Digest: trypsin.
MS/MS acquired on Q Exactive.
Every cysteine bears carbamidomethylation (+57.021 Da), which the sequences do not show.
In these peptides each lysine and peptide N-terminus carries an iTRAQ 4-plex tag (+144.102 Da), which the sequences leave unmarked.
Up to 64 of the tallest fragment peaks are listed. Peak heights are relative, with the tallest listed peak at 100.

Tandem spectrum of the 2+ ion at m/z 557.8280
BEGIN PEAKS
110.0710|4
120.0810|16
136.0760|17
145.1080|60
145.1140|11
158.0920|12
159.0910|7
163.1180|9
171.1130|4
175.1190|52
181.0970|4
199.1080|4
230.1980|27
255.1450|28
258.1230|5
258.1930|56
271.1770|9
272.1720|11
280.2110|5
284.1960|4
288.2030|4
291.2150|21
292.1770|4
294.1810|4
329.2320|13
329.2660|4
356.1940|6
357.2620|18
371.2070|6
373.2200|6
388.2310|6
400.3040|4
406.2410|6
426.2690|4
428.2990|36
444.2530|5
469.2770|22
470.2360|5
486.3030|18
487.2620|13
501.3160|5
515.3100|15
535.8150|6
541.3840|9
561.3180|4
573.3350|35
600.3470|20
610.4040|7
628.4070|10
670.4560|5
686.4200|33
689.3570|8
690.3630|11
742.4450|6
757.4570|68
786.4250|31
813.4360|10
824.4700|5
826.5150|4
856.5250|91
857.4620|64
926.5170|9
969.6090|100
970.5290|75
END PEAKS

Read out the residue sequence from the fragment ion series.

Precursor at m/z 557.8280 and 2+, hence neutral mass 1113.641 Da.

Series: y; read from: C-terminus; start: water plus a proton (19.018):
y1 175.1190: +156.1012 = R
y2 272.1720: +97.0530 = P
y3 373.2200: +101.0480 = T
y4 487.2620: +114.0420 = N
y5 600.3470: +113.0850 = L/I
y6 786.4250: +186.0780 = W
y7 857.4620: +71.0370 = A
Gap from the last y ion to MH+: 257.19 = L/I with the terminal +144.10

Take a proton (1.007) as the start and read the b series from the N-terminus:
b1 258.1930: +257.1857 = L/I with the terminal +144.10
b2 329.2320: +71.0390 = A
b3 515.3100: +186.0780 = W

For the matched peptide, LAWINTPR, the calculated mass is 1113.642 Da. The ladders do not distinguish L from I.

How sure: 0.99
What each peak is:
m/z 145.1080: cleaved tag
m/z 158.0920: y1-NH3
m/z 159.0910: imm W
m/z 175.1190: y1
m/z 230.1980: a1
m/z 255.1450: y2-NH3
m/z 258.1930: b1
m/z 272.1720: y2
m/z 329.2320: b2
m/z 356.1940: y3-NH3
m/z 371.2070: internal AWI
m/z 373.2200: y3
m/z 470.2360: y4-NH3
m/z 487.2620: y4
m/z 515.3100: b3
m/z 600.3470: y5
m/z 786.4250: y6
m/z 857.4620: y7